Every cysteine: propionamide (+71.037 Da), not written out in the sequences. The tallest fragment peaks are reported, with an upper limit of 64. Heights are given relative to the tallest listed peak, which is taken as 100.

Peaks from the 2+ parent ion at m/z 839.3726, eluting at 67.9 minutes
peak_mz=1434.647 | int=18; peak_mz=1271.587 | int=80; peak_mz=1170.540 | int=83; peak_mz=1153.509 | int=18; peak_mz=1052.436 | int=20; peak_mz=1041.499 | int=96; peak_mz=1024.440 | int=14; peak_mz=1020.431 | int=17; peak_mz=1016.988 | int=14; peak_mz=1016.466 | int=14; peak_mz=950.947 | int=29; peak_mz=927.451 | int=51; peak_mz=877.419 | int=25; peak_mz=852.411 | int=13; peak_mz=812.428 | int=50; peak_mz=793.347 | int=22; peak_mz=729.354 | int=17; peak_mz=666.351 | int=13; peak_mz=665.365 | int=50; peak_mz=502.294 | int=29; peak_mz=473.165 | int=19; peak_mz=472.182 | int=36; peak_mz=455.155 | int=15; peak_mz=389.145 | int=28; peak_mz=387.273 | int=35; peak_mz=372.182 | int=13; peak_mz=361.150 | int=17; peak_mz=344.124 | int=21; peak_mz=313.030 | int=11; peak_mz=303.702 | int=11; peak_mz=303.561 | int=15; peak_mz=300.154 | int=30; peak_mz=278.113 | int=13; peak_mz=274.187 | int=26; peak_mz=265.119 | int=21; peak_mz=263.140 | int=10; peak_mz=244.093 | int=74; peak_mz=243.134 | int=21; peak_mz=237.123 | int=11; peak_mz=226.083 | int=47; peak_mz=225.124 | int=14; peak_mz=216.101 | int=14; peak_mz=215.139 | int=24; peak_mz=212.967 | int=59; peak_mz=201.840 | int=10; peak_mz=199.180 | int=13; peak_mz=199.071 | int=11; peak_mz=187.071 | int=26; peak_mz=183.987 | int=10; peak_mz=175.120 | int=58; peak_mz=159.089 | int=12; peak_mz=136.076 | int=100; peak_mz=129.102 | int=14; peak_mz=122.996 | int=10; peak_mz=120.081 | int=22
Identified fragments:
y(1) 175.120
y(2) 274.187
y(3) 387.273
y(4) 502.294
y(5) 665.365
y(6) 812.428
y(7) 927.451
y(8) 1041.499
y(9) 1170.540
y(10) 1271.587
y(11) 1434.647
b(2) 244.093
y(9)-NH3 1153.509
b(2)-H2O 226.083
b(3)-H2O 389.145
a(2) 216.101
YT-CO internal 237.123
YT internal 265.119
NY internal 278.113
immonium F 120.081
immonium Y 136.076
Proposed sequence: ENYTENDFYDLVR - 99%
Formula: C74H104N18O27; Monoisotopic mass: 1676.7318 Da; Precursor mass error: -0.7 ppm; Explained intensity: 60%; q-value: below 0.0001; Protein match: Phenylalanine--tRNA ligase, mitochondrial (FARS2, Q08D87); Protein positions: 369-381; Species: Bos taurus; Order taken from the database: E1-N2

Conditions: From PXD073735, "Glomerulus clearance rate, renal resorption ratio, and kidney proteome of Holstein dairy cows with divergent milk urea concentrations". Species sampled: Bos taurus. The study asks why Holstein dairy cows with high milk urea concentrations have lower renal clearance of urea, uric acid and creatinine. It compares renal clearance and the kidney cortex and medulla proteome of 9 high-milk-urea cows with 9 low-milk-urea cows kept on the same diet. Recorded for this sample: strain: German Holstein; material: kidney cortex and medulla; medium: total mixed ration, 15% crude protein. The proteins underwent trypsin digestion. Instrument: Q Exactive HF.